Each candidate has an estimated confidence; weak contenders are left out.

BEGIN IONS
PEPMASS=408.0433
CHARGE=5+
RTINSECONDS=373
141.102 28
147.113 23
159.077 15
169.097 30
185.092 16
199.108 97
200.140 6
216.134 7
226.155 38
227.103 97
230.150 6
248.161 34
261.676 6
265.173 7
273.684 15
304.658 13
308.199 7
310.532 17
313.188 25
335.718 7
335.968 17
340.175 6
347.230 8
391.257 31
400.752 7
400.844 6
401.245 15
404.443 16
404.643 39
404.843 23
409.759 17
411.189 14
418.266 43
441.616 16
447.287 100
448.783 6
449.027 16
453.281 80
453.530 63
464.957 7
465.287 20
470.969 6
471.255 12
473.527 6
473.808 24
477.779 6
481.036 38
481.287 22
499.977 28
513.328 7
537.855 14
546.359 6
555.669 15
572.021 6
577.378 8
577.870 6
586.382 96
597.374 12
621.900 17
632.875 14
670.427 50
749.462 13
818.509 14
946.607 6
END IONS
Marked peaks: 447.287 [y13+++], 227.103 [b2], 199.108 [a2], 586.382 [y11++], 670.427 [y13++], 418.266 [y4], 404.643 [p-NH3^5], 226.155 [int PK], 248.161 [y2], 391.257 [y11+++], 169.097 [int AP], 141.102 [int AP-CO], 499.977 [y15+++], 313.188 [int PSK], 473.808 [y9++], 147.113 [y1], 404.843 [p-NH3^5 13C], 621.900 [y12++], 409.759 [y8++], 404.443 [p-H2O^5], 185.092 [int PS], 401.245 [y4-NH3], 273.684 [y5++], 159.077 [int SA], 818.509 [y8], 537.855 [y10++], 411.189 [b4], 304.658 [b6-H2O++], 749.462 [y15++], 471.255 [int PSKSA], 347.230 [y3], 577.378 [y11-H2O++], 400.752 [y8-H2O++], 216.134 [int SK], 265.173 [y5-NH3++], 340.175 [b7-H2O++], 230.150 [y2-H2O], 946.607 [y9], 470.969 [y14+++], 577.870 [y11-NH3++], 546.359 [y5], 200.140 [int KA]
Shortlist:
1) PEPSKSAPAPKKGSKKAVTK [secure]
Modifications: none; Theoretical neutral mass: 2035.1790 Da; Bond coverage: 15 of 19; Protein's organism: Homo sapiens; Observed mass: 2035.180 Da

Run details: Species: Homo sapiens. Experimental condition: material: breast milk. Digestion of the proteins employed trypsin. Fragmentation = HCD.